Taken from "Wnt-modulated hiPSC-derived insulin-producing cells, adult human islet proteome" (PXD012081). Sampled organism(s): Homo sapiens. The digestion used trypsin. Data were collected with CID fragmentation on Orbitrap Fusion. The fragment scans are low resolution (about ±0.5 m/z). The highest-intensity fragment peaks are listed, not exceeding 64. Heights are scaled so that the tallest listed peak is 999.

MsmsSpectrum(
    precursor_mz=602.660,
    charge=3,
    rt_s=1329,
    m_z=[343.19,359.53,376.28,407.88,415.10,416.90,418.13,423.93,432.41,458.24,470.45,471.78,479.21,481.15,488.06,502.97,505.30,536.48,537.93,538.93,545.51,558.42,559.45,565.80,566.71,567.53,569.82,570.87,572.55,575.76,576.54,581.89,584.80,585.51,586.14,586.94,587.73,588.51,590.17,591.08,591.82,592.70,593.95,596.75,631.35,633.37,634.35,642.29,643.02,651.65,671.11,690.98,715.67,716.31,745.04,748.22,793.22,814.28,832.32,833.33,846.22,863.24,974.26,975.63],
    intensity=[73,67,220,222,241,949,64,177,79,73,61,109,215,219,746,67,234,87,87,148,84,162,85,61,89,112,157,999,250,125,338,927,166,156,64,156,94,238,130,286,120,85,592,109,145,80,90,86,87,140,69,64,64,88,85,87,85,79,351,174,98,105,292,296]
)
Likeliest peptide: (+229.16)-SSLNSQQPTEEK(+229.16) (confidence 99%)
PTMs: a TMT 6/10/11-plex tag on the N-terminus and a TMT 6/10/11-plex tag on K12
Formula: C70[13C]8H130N18[15N]2O28
Explained intensity: 30%
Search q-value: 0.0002
Protein match: E3 ubiquitin-protein ligase MYCBP2 (MYCBP2, O75592)
Taxon: Homo sapiens
Observed mass: 1804.958 Da
Order not fixed by the main ion series: S1-N4, S5-Q6, P8-T9
What each peak is: y1 at 376.28, y5^2 at 416.90, b6^2 at 423.93, b7^2 at 488.06, y2 at 505.30, b9^2 at 586.94, y8^2 at 588.51, precursor-H2O^3 at 596.75, b4 at 631.35, y3 at 634.35, b11^2 at 715.67, y5-H2O at 814.28, y5 at 832.32, y5 iso1 at 833.33